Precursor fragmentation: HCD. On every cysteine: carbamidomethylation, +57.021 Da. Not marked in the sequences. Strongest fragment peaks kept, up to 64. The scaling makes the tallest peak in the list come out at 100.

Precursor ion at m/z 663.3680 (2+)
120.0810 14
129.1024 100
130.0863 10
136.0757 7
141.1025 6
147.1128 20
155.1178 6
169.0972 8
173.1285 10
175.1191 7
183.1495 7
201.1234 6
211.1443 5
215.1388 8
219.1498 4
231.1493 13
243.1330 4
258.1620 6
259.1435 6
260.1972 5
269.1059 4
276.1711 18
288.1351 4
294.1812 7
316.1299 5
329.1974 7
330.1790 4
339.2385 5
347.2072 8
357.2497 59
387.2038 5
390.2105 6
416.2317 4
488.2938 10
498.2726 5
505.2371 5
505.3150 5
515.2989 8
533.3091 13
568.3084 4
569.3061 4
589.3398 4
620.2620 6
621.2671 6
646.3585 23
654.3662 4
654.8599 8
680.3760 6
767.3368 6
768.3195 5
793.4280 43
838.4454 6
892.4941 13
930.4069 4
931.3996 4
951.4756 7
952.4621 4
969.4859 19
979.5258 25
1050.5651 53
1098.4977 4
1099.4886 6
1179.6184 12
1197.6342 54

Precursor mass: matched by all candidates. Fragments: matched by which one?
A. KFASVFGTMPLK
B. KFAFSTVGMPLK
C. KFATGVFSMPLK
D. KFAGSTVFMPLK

KFASVFGTMPLK, choice A.

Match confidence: secure, 99%
Identified fragments:
120.0810 → imm(F)
129.1024 → y1-H2O
130.0863 → y1-NH3
147.1128 → y1
183.1495 → internal-PL-CO
211.1443 → internal-PL
258.1620 → b2-H2O
259.1435 → b2-NH3
260.1972 → y2
276.1711 → b2
329.1974 → b3-H2O
330.1790 → b3-NH3
339.2385 → y3-H2O
347.2072 → b3
357.2497 → y3
416.2317 → b4-H2O
488.2938 → y4
505.3150 → a5
515.2989 → b5-H2O
533.3091 → b5
589.3398 → y5
646.3585 → y6
654.3662 → p-H2O++
654.8599 → p-NH3++
680.3760 → b6
793.4280 → y7
838.4454 → b8
892.4941 → y8
951.4756 → b9-H2O
952.4621 → b9-NH3
969.4859 → b9
979.5258 → y9
1050.5651 → y10
1179.6184 → b11
1197.6342 → y11